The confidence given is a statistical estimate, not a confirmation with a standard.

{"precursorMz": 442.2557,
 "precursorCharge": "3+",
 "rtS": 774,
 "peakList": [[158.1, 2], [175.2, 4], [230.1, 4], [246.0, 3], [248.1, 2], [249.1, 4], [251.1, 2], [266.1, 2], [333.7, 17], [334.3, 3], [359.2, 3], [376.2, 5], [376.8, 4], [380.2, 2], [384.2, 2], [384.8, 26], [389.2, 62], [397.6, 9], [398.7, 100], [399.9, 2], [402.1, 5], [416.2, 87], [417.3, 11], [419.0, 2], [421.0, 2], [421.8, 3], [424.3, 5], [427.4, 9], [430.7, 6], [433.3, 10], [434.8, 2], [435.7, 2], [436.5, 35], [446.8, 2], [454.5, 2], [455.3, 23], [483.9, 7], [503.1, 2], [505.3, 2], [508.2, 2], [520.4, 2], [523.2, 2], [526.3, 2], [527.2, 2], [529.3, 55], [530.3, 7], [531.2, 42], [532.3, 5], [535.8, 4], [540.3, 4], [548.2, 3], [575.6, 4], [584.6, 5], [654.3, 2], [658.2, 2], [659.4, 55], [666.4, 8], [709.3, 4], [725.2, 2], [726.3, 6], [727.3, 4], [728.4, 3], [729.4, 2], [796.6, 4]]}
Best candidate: (tmt)-TAEQHLGLAR, probability 99%
Theoretical neutral mass: 1323.7462 Da; Precursor mass error: -0.7 ppm; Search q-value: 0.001; Precursor neutral mass: 1323.745 Da
Matched peaks: y1 at 175.2; y2 at 246.0; y6(2+) at 333.7; y3 at 359.2; b2-18 at 384.2; y7(2+) at 397.6; b5(2+) at 398.7; y4 at 416.2; y4 isotope at 417.3; parent-18(3+) at 436.5; b6(2+) at 455.3; b7(2+) at 483.9; y5 at 529.3; y5 isotope at 530.3; b3 at 531.2; b3 isotope at 532.3; b8(2+) at 540.3; b4 at 659.4; y6 at 666.4

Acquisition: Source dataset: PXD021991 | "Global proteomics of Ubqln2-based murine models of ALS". The study covers Homo sapiens and Mus musculus. Experimental condition: material: hippocampus; tmt channels: Ubqln2 knockout and wild type littermates mixed; method: TMT10-plex SPS-MS3, Orbitrap Fusion; fraction: 1. Digest: trypsin. Dissociation method: CID. The fragment scans are low resolution (about ±0.5 m/z).